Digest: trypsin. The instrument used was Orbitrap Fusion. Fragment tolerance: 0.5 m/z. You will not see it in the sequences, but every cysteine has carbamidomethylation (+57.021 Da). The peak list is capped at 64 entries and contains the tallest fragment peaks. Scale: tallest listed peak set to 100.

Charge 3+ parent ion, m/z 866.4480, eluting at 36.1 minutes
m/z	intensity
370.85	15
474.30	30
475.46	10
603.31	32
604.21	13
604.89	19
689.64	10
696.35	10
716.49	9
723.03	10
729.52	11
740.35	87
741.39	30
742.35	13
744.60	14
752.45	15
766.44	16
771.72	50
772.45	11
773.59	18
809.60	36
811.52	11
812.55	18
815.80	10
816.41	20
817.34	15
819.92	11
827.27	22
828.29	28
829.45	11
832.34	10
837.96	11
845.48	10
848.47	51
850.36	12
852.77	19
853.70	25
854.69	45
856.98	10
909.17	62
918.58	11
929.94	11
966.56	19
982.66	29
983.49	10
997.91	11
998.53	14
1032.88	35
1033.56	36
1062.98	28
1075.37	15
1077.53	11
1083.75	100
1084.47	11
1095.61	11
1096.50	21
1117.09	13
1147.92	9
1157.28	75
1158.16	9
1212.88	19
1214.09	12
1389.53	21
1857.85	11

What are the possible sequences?
GNLFTTFYSKDDIELIHESVLR [0.99]

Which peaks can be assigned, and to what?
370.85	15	y(6)^2+
474.30	30	y(4)
475.46	10	y(4) M+1
603.31	32	y(5)
604.21	13	y(5) M+1
604.89	19	y(10)^2+
689.64	10	unassigned
696.35	10	unassigned
716.49	9	unassigned
723.03	10	y(18)^3+
729.52	11	unassigned
740.35	87	y(6)
741.39	30	y(6) M+1
742.35	13	unassigned
744.60	14	unassigned
752.45	15	unassigned
766.44	16	unassigned
771.72	50	y(19)^3+
772.45	11	unassigned
773.59	18	unassigned
809.60	36	y(20)^3+
811.52	11	unassigned
812.55	18	unassigned
815.80	10	unassigned
816.41	20	b(14)^2+
817.34	15	unassigned
819.92	11	unassigned
827.27	22	y(14)^2+
828.29	28	unassigned
829.45	11	unassigned
832.34	10	unassigned
837.96	11	unassigned
845.48	10	unassigned
848.47	51	unassigned
850.36	12	unassigned
852.77	19	unassigned
853.70	25	unassigned
854.69	45	unassigned
856.98	10	unassigned
909.17	62	y(15)^2+
918.58	11	unassigned
929.94	11	b(16)^2+
966.56	19	y(8)
982.66	29	y(16)^2+
983.49	10	unassigned
997.91	11	b(17)^2+
998.53	14	unassigned
1032.88	35	y(17)^2+
1033.56	36	unassigned
1062.98	28	b(18)^2+
1075.37	15	unassigned
1077.53	11	y(9)-H2O
1083.75	100	y(18)^2+
1084.47	11	unassigned
1095.61	11	y(9)
1096.50	21	unassigned
1117.09	13	unassigned
1147.92	9	unassigned
1157.28	75	y(19)^2+
1158.16	9	unassigned
1212.88	19	unassigned
1214.09	12	unassigned
1389.53	21	b(12)
1857.85	11	b(16)

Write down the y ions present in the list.
y4, y5, y6, y8, y9, y10, y14, y15, y16, y17, y18, y19 and y20.

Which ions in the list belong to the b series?
b12, b14, b16, b17 and b18.